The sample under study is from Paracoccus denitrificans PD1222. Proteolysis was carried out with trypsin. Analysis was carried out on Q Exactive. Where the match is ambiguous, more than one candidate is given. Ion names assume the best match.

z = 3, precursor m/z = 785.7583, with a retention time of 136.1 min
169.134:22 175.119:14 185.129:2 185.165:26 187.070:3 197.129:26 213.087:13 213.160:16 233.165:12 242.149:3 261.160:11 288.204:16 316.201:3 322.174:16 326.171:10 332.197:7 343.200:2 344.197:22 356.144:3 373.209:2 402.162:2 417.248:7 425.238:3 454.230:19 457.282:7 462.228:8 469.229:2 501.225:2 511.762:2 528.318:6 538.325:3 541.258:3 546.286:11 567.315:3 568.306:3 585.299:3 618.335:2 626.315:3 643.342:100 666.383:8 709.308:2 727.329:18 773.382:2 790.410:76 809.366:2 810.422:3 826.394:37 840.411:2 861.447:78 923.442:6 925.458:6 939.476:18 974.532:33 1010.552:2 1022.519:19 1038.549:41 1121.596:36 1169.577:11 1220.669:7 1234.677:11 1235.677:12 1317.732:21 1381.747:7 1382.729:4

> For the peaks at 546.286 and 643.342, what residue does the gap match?
Observed difference: 97.056. Matching residue: proline (P). Residue mass: 97.053.

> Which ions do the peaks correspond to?
175.12,y1 +R
288.20,y2 +L
417.25,y3 +E
546.29,y4 +E
643.34,y5 +P
322.17,y5^2
790.41,y6 +F
861.45,y7 +A
974.53,y8 +L
1121.60,y9 +F
1220.67,y10 +V
1317.73,y11 +P
213.16,b2 +VL
425.24,b4 +PD
538.33,b5 +I
666.38,b6 +Q
939.48,b9 +SGE
1038.55,b10 +V
1234.68,b12 +PV
1381.75,b13 +F
626.32,y5-NH3
773.38,y6-NH3
185.17,a2
1010.55,a10
169.13,int(VP-CO)
185.13,int(LA)
187.07,int(GE)
197.13,int(VP)
213.09,int(PD)
233.17,int(FL-CO)
242.15,int(IQ)
261.16,int(FL)
326.17,int(LPD)
332.20,int(FLA)
344.20,int(PVF)
356.14,int(PEE)
402.16,int(QSGE)
454.23,int(PDIQ)
457.28,int(PVFL)
469.23,int(PEEL)
528.32,int(PVFLA)
1235.68,b12 M+1

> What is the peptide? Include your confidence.
VLPDIQSGEVPVFLAFPEELR
Probability: 0.99
Competing matches: none

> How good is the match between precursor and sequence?
By calculation the m/z is 785.7580, which means an error of +0.4 ppm.

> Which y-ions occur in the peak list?
y1, y2, y3, y4, y5, y6, y7, y8, y9, y10 and y11.

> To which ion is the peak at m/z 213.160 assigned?
The ion b2 accounts for m/z 213.160: the first 2 residues (VL), charge 1+.